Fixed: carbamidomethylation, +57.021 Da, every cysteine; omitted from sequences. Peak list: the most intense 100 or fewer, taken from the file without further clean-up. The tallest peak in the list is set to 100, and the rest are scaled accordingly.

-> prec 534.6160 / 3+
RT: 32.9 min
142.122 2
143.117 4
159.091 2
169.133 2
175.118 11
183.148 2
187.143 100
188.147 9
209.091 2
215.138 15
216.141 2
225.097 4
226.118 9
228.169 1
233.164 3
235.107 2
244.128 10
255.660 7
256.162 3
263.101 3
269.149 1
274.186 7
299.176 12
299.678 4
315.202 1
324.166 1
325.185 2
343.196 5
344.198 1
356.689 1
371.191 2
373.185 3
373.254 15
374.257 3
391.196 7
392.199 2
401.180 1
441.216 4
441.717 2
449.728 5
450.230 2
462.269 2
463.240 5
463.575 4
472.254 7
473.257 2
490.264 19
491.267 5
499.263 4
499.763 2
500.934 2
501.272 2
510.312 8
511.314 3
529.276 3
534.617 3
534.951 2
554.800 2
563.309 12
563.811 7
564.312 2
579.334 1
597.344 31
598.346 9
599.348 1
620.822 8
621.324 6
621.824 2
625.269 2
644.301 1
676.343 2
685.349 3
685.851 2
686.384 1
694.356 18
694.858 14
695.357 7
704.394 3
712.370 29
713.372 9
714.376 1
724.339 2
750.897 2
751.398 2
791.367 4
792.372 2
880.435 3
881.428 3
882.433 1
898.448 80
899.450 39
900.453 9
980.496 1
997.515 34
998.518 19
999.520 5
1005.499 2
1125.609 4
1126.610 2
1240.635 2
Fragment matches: y1 (175.118) | y2 (274.186) | y3 (373.254) | y4 (510.312) | y4^2 (255.660) | y5 (597.344) | y5^2 (299.176) | y6 (712.370) | y6^2 (356.689) | y7 (898.448) | y7^2 (449.728) | y8 (997.515) | y8^2 (499.263) | y9 (1125.609) | y9^2 (563.309) | y10 (1240.635) | y10^2 (620.822) | y11^2 (694.356) | y11^3 (463.240) | y12^2 (750.897) | y12^3 (500.934) | b2 (215.138) | b6 (704.394) | b8 (1005.499) | y5-H2O (579.334) | y7-H2O (880.435) | y7-NH3 (881.428) | y7-NH3^2 (441.216) | y8-NH3 (980.496) | y9-NH3^2 (554.800) | y11-H2O^2 (685.349) | b6-H2O (686.384) | a2 (187.143) | p^3 (534.617) | internal SH (225.097) | internal KV (228.169) | internal FD-CO (235.107) | internal DK (244.128) | internal FD (263.101) | internal SHV (324.166) | internal DKV (343.196) | internal FDK (391.196) | internal VWD (401.180) | internal FDKV (490.264) | internal DKVW (529.276) | imm(W) (159.091) | a2 iso1 (188.147) | b2 iso1 (216.141) | y4^2 iso1 (256.162) | y5^2 iso1 (299.678) | internal DKV iso1 (344.198) | y3 iso1 (374.257) | internal FDK iso1 (392.199) | y7-NH3^2 iso1 (441.717) | y7^2 iso1 (450.230) | y11^3 iso1 (463.575) | internal FDKV iso1 (491.267) | y8^2 iso1 (499.763) | y12^3 iso1 (501.272) | y4 iso1 (511.314) | p^3 iso1 (534.951) | y9^2 iso1 (563.811) | y9^2 iso2 (564.312) | y5 iso1 (598.346) | y5 iso2 (599.348) | y10^2 iso1 (621.324) | y10^2 iso2 (621.824) | y11-H2O^2 iso1 (685.851) | y11^2 iso1 (694.858) | y11^2 iso2 (695.357) | y6 iso1 (713.372) | y6 iso2 (714.376) | y12^2 iso1 (751.398) | y7-NH3 iso1 (882.433) | y7 iso1 (899.450) | y7 iso2 (900.453) | y8 iso1 (998.518) | y8 iso2 (999.520) | y9 iso1 (1126.610)
Best match: TLFDKVWDSHVVR - 0.99
Modified residues: none | Molecular formula: C74H112N20O20 | Monoisotopic mass: 1600.8362 Da | Error: -6.2 ppm | Share of listed intensity explained: 92% | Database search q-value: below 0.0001 | Protein's organism: Flavobacterium johnsoniae | Neutral mass: 1600.826 Da

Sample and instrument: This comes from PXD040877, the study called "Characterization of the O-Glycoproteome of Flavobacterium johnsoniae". Material from Flavobacterium johnsoniae UW101 was analysed. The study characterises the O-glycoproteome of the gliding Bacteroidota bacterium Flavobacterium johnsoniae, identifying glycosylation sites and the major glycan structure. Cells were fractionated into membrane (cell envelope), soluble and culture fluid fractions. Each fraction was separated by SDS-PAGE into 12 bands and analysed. Experimental condition: strain: UW101; material: soluble fraction; extract: SDS-PAGE gel bands, trypsin digest. Digested with trypsin. Instrument | Orbitrap Fusion Lumos.